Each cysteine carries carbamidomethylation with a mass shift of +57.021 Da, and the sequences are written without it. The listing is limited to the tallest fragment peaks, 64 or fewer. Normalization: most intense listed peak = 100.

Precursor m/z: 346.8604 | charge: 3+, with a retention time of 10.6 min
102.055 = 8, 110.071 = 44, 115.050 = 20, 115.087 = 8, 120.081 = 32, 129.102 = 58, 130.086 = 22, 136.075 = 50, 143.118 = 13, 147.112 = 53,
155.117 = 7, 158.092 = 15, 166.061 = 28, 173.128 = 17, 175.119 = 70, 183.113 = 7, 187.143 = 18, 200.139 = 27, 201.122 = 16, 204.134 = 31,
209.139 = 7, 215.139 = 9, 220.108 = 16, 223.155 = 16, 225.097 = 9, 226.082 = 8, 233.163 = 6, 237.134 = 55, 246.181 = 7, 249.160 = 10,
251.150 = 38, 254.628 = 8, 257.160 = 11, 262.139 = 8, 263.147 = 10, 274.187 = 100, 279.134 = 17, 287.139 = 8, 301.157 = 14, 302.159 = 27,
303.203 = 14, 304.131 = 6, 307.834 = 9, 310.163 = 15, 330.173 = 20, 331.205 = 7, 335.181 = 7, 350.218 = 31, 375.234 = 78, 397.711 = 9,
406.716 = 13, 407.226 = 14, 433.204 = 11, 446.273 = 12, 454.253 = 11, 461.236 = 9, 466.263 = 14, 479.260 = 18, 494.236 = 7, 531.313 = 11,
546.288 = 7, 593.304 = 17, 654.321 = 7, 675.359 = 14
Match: VHLENATVR
Confidence: 0.99
Mods: none; Monoisotopic mass: 1037.5618 Da; Share of listed intensity explained: 37%; Bonds covered: 7 of 8; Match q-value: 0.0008; From protein: Coatomer subunit gamma (At4g34450, Q0WW26); Location: 485-493; Taxon: Arabidopsis thaliana; Observed mass: 1037.559 Da; Residues the ladder does not order: V1-H2
Assignments: y1 at 175.119 | y2 at 274.187 | y3 at 375.234 | y4 at 446.273 | b2 at 237.134 | b3 at 350.218 | b4 at 479.260 | b5 at 593.304 | y1-NH3 at 158.092 | y2-NH3 at 257.160 | a2 at 209.139 | int HLEN at 494.236 | imm(E) at 102.055 | imm(H) at 110.071

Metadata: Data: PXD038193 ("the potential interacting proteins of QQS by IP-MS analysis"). The sample is from Arabidopsis thaliana. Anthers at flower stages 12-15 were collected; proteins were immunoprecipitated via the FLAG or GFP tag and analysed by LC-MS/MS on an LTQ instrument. Conditions of this sample: material: anthers; time: flower stage 12-15; genotype: QQS overexpression (35S:QQS-GFP); extract: anti-GFP immunoprecipitation. Proteins were digested with trypsin. Instrument: LTQ; fragmentation: HCD.